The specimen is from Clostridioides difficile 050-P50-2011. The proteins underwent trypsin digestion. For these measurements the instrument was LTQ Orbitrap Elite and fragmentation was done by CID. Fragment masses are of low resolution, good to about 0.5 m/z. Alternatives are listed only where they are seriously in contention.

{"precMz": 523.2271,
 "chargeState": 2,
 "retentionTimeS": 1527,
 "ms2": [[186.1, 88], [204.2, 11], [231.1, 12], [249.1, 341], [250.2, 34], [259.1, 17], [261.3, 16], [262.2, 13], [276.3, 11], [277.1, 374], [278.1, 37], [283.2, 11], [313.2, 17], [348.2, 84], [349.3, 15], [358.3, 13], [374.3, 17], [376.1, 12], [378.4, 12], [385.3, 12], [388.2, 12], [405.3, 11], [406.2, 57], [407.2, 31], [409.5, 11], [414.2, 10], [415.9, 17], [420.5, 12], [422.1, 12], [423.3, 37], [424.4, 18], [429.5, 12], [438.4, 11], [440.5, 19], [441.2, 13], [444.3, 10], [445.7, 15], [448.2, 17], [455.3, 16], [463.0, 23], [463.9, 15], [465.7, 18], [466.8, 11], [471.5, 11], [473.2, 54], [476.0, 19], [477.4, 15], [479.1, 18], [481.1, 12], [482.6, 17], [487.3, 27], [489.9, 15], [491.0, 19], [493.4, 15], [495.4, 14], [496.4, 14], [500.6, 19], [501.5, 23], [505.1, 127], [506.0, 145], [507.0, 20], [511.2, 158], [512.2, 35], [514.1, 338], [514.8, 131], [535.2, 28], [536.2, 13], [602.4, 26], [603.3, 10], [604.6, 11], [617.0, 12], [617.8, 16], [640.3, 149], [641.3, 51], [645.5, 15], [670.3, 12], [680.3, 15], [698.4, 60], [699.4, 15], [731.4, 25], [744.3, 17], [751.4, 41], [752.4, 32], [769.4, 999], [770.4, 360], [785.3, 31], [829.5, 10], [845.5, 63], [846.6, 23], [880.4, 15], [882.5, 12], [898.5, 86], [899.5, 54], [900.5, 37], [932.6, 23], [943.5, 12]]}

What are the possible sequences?
FEEEYSNK, 99%

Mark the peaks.
348.2 y3 +SNK
511.2 y4 +Y
640.3 y5 +E
769.4 y6 +E
898.5 y7 +E
277.1 b2 +FE
406.2 b3 +E
535.2 b4 +E
698.4 b5 +Y
785.3 b6 +S
751.4 y6-H2O
249.1 a2
514.1 precursor-H2O++
512.2 y4 13C
536.2 b4 13C
641.3 y5 13C
699.4 b5 13C
770.4 y6 13C

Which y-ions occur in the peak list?
y3, y4, y5, y6 and y7.

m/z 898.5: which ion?
At m/z 898.5: y7, corresponding to the last 7 residues (EEEYSNK), charge 1+.